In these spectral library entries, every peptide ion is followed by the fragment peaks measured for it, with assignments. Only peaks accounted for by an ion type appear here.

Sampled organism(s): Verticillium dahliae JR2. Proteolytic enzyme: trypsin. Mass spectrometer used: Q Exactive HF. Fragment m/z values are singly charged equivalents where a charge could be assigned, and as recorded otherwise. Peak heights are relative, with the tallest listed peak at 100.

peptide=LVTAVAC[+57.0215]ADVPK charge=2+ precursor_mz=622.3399
86.097,38% = imm(L/I);129.102,10% = y1-H2O;130.086,2% = y1-NH3;133.043,1% = imm(C(cam));143.118,9% = int AV-CO
145.097,17% = int TA-CO;147.113,8% = y1;171.113,6% = int AV;173.092,27% = int TA;183.112,2% = int VT-H2O
185.165,100% = a2;201.123,7% = int VT;213.160,47% = b2;226.155,9% = y2-H2O;227.139,5% = y2-NH3
232.074,7% = int AC[+57.0215];244.166,54% = y2;254.150,8% = int VTA-H2O;272.160,20% = int VTA;296.196,14% = b3-H2O
303.111,1% = int AC[+57.0215]A;314.207,12% = b3;331.144,2% = int VAC[+57.0215];343.235,12% = y3;347.103,8% = int C[+57.0215]AD
357.251,2% = a4;367.234,14% = b4-H2O;371.229,2% = int VTAV;385.244,11% = b4;402.180,1% = int AVAC[+57.0215]
446.171,5% = int C[+57.0215]ADV;458.261,2% = y4;529.298,5% = y5;760.366,47% = y7;859.435,27% = y8
930.472,16% = y9;1031.518,40% = y10
Probability: 0.99

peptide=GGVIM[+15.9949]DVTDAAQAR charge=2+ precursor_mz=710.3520
175.118,42% = y1;214.119,85% = b3;246.156,44% = y2;299.208,12% = a4;327.201,21% = b4
362.138,12% = int M[+15.9949]DV;374.216,9% = y3;376.154,22% = int IM[+15.9949]D;516.291,42% = y5;547.254,8% = y10++
631.314,25% = y6;732.365,100% = y7;831.429,32% = y8;946.458,76% = y9;1029.498,57% = y10-CH4SO
1093.484,38% = y10
Probability: 0.99